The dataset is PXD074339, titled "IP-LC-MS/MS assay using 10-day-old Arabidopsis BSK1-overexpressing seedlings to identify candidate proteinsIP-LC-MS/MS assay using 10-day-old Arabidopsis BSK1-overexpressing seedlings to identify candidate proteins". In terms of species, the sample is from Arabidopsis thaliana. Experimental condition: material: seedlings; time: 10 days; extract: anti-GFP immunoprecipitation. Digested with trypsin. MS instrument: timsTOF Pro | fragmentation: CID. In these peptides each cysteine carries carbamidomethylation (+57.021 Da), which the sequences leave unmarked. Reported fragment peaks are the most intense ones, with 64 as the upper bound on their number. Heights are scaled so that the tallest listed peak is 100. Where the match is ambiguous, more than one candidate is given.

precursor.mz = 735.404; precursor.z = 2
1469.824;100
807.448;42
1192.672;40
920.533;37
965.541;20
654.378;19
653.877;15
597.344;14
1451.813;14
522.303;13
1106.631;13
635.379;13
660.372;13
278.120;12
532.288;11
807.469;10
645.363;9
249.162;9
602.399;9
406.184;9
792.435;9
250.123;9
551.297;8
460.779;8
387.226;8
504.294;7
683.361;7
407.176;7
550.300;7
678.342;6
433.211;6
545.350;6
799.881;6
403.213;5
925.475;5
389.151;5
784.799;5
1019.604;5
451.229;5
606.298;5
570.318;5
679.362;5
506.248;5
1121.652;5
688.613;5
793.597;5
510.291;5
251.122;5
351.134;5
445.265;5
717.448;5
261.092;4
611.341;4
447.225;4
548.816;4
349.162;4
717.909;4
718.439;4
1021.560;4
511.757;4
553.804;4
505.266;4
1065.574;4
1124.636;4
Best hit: YLSSVLFDELRK
ID confidence: 99%
PTMs: none
Elemental formula: C68H108N16O20
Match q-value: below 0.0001
Precursor neutral mass: 1468.793 Da
Assignments:
* 249.162 = a(2)
* 387.226 = LSSV internal
* 433.211 = b(4)-H2O
* 451.229 = b(4)
* 510.291 = y(8) 2+
* 532.288 = b(5)-H2O
* 545.350 = y(4)
* 550.300 = b(5)
* 553.804 = y(9) 2+
* 597.344 = y(10) 2+
* 645.363 = b(6)-H2O
* 653.877 = y(11) 2+
* 654.378 = y(11) 2+ isotope
* 660.372 = y(5)
* 792.435 = b(7)-H2O
* 807.448 = y(6)
* 920.533 = y(7)
* 925.475 = b(8)
* 1019.604 = y(8)
* 1106.631 = y(9)